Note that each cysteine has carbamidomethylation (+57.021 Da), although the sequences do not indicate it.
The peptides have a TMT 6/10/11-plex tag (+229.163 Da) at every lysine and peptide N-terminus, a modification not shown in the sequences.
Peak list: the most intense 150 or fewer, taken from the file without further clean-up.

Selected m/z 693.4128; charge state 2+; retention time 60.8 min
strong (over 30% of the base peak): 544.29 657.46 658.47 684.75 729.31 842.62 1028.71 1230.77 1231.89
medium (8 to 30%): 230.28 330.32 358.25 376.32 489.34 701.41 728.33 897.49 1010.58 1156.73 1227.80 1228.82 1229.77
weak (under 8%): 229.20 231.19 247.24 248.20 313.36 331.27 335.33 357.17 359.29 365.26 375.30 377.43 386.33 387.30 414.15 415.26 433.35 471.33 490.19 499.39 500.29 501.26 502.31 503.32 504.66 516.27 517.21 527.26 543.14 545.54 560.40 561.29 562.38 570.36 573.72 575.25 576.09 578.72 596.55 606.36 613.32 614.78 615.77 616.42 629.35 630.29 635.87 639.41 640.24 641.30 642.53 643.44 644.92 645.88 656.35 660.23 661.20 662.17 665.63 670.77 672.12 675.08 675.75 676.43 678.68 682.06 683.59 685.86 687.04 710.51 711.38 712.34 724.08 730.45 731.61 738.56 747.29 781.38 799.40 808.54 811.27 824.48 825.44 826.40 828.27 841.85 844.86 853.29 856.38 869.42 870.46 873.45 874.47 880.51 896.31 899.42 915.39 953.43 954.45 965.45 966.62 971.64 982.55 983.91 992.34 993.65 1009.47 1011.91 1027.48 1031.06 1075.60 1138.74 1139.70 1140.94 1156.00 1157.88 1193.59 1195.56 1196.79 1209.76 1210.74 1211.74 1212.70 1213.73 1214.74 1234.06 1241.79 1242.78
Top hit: QGENAPALK [99%]
Chemical formula: C55[13C]8H106N14[15N]2O18; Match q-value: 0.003; Protein: Actin binding protein (PAPYR_10646, A0ABQ8U8B9); Protein positions: 92-100; Species: Paratrimastix pyriformis; Neutral mass: 1384.811 Da; Cleavage: one end was not made by the enzyme
Peak assignments: y4+ = 657.46, precursor-H2O++ = 684.75, b5+ = 729.31, y8+ = 1028.71, y4+ 13C = 658.47, b3+ = 544.29, y6+ = 842.62, y1+ = 376.32, b8+ = 1010.58, b1+ = 358.25, b7+ = 897.49, y5+ = 728.33, y2+ = 489.34, a5+ = 701.41, a1+ = 330.32, b2+ = 415.26, a3+ = 516.27, y7+ = 971.64, y3+ = 560.40, a8+ = 982.55, b5+ 13C = 730.45, y6-NH3+ = 825.44, b6+ = 826.40, a7+ = 869.42, y3+ 13C = 561.29, b4-NH3+ = 641.30, b8-NH3+ = 993.65, y2+ 13C = 490.19, y1+ 13C = 377.43

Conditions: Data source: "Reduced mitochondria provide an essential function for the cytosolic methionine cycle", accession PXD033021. The sample was prepared from Paratrimastix pyriformis. Experimental condition: material: cells; tmt channels: differential centrifugation subcellular fractions (LOPIT). Protease used: trypsin. Fragmentation: CID; instrument: Orbitrap Fusion. Fragments were measured at unit resolution, so match them within 0.5 m/z.